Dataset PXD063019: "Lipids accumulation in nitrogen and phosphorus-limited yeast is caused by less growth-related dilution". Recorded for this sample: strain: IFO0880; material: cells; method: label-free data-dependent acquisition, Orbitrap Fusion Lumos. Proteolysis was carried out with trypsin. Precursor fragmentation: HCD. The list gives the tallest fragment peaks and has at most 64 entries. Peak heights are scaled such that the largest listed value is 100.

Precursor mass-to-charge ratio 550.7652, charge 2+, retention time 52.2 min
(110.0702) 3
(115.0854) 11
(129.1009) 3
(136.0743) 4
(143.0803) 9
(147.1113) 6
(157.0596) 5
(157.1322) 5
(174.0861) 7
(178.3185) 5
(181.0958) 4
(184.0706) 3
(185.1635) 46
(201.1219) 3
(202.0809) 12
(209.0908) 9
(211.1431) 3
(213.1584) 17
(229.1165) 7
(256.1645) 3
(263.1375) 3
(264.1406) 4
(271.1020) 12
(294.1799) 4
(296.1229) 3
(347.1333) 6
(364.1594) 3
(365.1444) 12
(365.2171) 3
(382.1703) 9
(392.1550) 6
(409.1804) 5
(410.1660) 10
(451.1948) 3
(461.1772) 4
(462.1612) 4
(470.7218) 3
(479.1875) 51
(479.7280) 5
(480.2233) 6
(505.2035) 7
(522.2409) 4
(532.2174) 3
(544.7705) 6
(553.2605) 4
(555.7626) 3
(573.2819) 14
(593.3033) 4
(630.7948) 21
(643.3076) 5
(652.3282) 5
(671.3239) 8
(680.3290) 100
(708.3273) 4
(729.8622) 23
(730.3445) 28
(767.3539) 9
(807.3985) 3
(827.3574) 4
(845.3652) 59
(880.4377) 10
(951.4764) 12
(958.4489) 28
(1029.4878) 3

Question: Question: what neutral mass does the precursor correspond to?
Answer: Subtract 1.00728 from the m/z and multiply the result by 2: 1099.516 Da.

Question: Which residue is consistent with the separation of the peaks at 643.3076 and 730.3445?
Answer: The gap equals 87.0369 and corresponds to serine (S), which has a residue mass of 87.0320.

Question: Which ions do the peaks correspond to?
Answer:
| m/z | ion |
|---|---|
| 115.0854 | a2 |
| 129.1009 | y1-H2O |
| 136.0743 | Y immonium |
| 143.0803 | b2 |
| 147.1113 | y1 |
| 256.1645 | b3 |
| 294.1799 | y2 |
| 365.2171 | y3 |
| 470.7218 | y8-H2O 2+ |
| 479.7280 | y8 2+ |
| 643.3076 | y5 |
| 730.3445 | y6 |
| 827.3574 | y7-H2O |
| 845.3652 | y7 |
| 958.4489 | y8 |
| 1029.4878 | y9 |

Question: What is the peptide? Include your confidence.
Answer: AAIDSYDAFK [0.99]

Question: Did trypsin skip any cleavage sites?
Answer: There are none.

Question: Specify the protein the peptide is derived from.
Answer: Thioredoxin (FGENESH: predicted gene_1.491, A0A0K3C808, Rhodotorula toruloides), residues 3 to 12.

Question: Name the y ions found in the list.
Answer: y1, y2, y3, y5, y6, y7, y8 and y9.